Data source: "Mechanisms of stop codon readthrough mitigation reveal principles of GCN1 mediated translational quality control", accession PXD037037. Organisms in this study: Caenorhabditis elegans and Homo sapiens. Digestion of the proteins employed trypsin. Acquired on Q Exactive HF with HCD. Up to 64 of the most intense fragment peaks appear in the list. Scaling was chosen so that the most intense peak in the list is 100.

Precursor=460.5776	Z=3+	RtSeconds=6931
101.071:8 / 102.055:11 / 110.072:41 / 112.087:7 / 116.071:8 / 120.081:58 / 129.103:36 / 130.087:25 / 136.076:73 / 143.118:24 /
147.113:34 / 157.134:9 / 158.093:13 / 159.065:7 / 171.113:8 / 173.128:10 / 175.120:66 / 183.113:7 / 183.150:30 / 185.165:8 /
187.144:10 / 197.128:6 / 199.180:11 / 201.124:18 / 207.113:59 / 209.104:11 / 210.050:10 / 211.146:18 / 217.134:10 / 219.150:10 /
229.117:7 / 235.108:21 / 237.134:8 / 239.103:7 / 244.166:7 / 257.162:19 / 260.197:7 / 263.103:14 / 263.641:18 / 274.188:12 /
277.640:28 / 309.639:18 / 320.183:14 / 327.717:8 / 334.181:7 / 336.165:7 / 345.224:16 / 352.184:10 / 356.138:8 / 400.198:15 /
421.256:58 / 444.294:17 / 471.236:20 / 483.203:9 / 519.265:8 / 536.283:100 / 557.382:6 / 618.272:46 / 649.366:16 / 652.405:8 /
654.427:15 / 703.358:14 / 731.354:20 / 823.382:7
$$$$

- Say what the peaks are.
  imm H at 110.072, imm R-NH3 at 112.087, imm F at 120.081, imm Y at 136.076, y(1)-NH3 at 158.093, y(1) at 175.120, int. LD-CO at 201.124, int. HA at 209.104, int. LD at 229.117, int. DF-CO at 235.108, int. VH at 237.134, y(2)-NH3 at 257.162, int. DF at 263.103, y(2) at 274.188, b(5)^2 at 309.639, int. HAM(ox) at 356.138, b(3) at 400.198, y(3) at 421.256, b(4) at 471.236, y(4) at 536.283, b(5) at 618.272, y(5) at 649.366, a(6) at 703.358, b(6) at 731.354

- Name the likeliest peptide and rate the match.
  * YVHAM(ox)LLDFVR (high)

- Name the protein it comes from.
  B box-type domain-containing protein (nhl-2, Q19818, Caenorhabditis elegans), residues 148 to 158.

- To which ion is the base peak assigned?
  The signal at m/z 536.283 is annotated y(4): the last 4 residues (DFVR), charge 1+.

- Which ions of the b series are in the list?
  b3, b4, b5 and b6.

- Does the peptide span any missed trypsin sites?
  The peptide contains none.